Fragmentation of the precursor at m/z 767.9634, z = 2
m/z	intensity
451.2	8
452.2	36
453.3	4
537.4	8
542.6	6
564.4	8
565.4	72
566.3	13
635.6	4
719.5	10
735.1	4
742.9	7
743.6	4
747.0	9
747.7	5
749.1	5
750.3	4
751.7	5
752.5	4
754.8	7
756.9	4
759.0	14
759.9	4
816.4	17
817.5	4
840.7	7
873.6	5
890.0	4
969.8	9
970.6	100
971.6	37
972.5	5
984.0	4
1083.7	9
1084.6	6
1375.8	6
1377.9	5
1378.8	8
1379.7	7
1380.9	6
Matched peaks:
y7: 970.6
y2 or b2: 565.4
y7 iso1: 971.6
b1: 452.2
y5 or b5: 816.4
precursor-H2O++: 759.0
y4 or b4: 719.5
y8: 1083.7
a2: 537.4
y1: 451.2
y8++: 542.6
b8: 1084.6
y6: 873.6
b1 iso1: 453.3
Proposed peptides:
1) [+304.2071]-FIPGPPGNK[+304.2071] (prob. 99%)
Modified residues: a TMTpro tag on the N-terminus and a TMTpro tag on K9
Calculated mass: 1533.9164 Da
Backbone bonds with an ion: 4 of 8
From protein: Structural maintenance of chromosomes flexible hinge domain-containing protein 1 (SMCHD1, A6NHR9)
Position in protein: 1224-1232
Taxon: Homo sapiens

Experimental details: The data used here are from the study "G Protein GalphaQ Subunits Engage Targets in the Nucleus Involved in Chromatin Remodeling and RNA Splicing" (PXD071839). Sample organism: Homo sapiens. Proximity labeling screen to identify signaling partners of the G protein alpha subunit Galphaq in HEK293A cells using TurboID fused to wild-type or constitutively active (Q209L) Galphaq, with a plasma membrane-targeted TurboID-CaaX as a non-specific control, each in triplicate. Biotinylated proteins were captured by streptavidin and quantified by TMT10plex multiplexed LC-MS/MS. Enzyme used for proteolysis: trypsin. Tandem mass spectra were obtained on Orbitrap Fusion by means of CID fragmentation. Fragment tolerance: 0.5 m/z.